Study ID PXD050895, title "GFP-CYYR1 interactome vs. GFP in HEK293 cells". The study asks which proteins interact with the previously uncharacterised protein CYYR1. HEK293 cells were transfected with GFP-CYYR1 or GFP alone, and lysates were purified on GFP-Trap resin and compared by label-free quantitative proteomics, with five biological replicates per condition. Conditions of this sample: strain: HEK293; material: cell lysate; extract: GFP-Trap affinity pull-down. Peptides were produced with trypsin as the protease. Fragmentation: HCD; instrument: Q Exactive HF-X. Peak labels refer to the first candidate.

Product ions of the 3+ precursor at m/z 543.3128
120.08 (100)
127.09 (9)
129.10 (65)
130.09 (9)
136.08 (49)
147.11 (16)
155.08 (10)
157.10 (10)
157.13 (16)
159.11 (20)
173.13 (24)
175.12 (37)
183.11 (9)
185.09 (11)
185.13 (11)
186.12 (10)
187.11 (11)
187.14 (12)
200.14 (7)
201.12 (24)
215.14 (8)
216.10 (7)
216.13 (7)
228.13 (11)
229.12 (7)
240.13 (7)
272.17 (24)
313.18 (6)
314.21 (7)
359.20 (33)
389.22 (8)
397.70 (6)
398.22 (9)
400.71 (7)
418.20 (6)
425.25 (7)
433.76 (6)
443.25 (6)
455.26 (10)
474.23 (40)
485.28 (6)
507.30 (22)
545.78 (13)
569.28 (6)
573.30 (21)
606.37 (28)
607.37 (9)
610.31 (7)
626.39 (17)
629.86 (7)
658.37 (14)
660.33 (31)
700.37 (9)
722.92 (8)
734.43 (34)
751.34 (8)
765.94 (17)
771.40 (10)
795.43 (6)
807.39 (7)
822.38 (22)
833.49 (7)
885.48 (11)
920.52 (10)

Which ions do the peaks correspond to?
120.08: F immonium; 129.10: y1-H2O; 130.09: y1-NH3; 147.11: y1; 157.10: b3 2+; 185.09: b2; 313.18: b3; 359.20: y6-NH3 2+; 389.22: b8-H2O 2+; 398.22: b8 2+; 507.30: y4; 606.37: y5; 629.86: y11 2+; 658.37: y12 2+; 734.43: y6; 765.94: y14 2+; 795.43: b8; 833.49: y7; 920.52: y8

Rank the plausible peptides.
  PSKGPLQSVQVFGRK | confident, 99%

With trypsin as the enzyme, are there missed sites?
missed=2; after K3 and R14.

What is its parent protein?
Small ribosomal subunit protein uS9 (RPS16, P62249), residues 2 to 16.